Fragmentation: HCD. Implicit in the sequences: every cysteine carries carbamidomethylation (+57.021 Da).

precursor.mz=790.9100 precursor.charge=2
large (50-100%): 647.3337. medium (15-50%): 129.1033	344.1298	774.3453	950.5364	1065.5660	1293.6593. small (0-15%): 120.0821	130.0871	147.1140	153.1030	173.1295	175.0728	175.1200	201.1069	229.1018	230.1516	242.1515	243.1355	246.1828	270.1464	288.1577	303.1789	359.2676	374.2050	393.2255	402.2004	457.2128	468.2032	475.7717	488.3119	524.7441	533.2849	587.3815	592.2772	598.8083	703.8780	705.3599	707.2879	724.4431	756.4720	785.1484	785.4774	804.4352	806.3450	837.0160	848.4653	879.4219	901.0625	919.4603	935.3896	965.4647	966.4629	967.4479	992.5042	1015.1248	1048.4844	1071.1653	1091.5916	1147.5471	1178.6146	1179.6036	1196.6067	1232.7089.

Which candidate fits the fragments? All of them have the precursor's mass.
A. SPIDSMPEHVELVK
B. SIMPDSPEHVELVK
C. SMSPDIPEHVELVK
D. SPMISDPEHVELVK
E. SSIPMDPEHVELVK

Option E.

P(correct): 0.90
What each peak is: y11^2 (647.3337) | y11 (1293.6593) | y8 (950.5364) | internal PMD (344.1298) | y1-18 (129.1033) | y9 (1065.5660) | b3-18 (270.1464) | y1 (147.1140) | internal PM-28 (201.1069) | y9^2 (533.2849) | y10 (1196.6067) | internal PEHVEL (705.3599) | internal PM (229.1018) | y1-17 (130.0871) | y10^2 (598.8083) | y12^2 (703.8780) | y4 (488.3119) | b2 (175.0728) | y2 (246.1828) | y6 (724.4431) | internal EL (243.1355) | y3 (359.2676) | y8^2 (475.7717) | internal PMDPEH (707.2879) | y5 (587.3815) | b3 (288.1577) | internal IPMD (457.2128) | internal PEHVE (592.2772)